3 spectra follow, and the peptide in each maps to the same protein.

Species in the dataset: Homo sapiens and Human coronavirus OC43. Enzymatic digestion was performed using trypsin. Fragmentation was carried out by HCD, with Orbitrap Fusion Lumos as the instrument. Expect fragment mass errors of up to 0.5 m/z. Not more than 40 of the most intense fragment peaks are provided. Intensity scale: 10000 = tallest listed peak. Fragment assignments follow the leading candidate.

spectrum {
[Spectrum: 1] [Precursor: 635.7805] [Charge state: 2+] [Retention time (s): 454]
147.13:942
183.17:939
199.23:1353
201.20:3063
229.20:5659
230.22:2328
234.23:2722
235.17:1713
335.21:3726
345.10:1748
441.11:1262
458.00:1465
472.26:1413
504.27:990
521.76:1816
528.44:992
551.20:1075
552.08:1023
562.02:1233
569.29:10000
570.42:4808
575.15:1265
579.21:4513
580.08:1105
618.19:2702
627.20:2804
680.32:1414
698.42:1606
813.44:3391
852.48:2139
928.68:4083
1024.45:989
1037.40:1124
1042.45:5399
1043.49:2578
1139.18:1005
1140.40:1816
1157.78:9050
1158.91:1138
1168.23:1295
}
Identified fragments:
y1 +K: 147.13
y2 +S: 234.23
y3 +T: 335.21
y4 +H: 472.26
y5 +P: 569.29
y6 +E: 698.42
y7 +D: 813.44
y8 +D: 928.68
y9 +N: 1042.45
y9^2+: 521.76
y10 +D: 1157.78
y10^2+: 579.21
b2 +ID: 229.20
b9: 1037.40
y6-H2O: 680.32
y9-H2O: 1024.45
b4-NH3: 441.11
a2: 201.20
y5 13C: 570.42
y9 13C: 1043.49
y10 13C: 1158.91
Proposed peptide: IDNDDEPHTSK, near certain, 99%

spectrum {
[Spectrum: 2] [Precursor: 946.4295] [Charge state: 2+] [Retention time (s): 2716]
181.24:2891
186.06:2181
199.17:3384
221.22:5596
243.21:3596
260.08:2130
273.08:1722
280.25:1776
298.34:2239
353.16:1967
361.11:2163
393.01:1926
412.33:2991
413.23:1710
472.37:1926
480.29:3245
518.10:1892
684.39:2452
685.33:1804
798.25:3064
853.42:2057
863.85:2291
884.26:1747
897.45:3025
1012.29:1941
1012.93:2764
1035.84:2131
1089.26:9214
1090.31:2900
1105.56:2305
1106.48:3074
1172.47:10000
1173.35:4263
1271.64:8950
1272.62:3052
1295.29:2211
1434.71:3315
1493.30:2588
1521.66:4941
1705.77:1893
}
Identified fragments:
y4: 480.29
y6 +GF: 684.39
y7 +N: 798.25
y8 +V: 897.45
y10 +C(cam)D: 1172.47
y11 +V: 1271.64
y12 +Y: 1434.71
y13 +S: 1521.66
b2 +AN: 186.06
b3 +G: 243.21
b4-H2O: 353.16
y10 13C: 1173.35
y11 13C: 1272.62
Proposed peptide: ANGQSYVC(cam)DVNGFSFVK, very likely, 90%

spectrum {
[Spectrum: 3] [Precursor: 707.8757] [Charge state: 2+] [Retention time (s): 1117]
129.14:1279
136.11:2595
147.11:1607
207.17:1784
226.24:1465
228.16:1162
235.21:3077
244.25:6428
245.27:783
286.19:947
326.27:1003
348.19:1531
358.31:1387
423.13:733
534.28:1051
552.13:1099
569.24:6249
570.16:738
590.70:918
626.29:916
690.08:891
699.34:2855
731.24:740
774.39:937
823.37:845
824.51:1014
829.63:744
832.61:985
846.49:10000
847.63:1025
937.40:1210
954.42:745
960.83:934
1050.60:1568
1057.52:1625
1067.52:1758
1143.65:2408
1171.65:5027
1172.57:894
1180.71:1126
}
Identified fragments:
y1 +K: 147.11
y2 +P: 244.25
y3 +N: 358.31
y5 +PN: 569.24
y8 +NRD: 954.42
y9 +L: 1067.52
y9^2+: 534.28
y10 +I: 1180.71
b2 +YA: 235.21
b3 +I: 348.19
b7: 846.49
b9 +PN: 1057.52
b10 +N: 1171.65
y1-H2O: 129.14
y2-H2O: 226.24
y7-NH3: 823.37
y8-NH3: 937.40
y9-NH3: 1050.60
b7-NH3: 829.63
a2: 207.17
a10: 1143.65
y5 13C: 570.16
b7 13C: 847.63
b10 13C: 1172.57
Proposed peptide: YAILNRDPNNPK, near certain, 99%

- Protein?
  Inositol hexakisphosphate and diphosphoinositol-pentakisphosphate kinase 2 (PPIP5K2, O43314, Homo sapiens).

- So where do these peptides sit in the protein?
  YAILNRDPNNPK (151-162), ANGQSYVCDVNGFSFVK (313-329), IDNDDEPHTSK (927-937).

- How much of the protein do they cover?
  40 of 1243 amino acid residues (3%).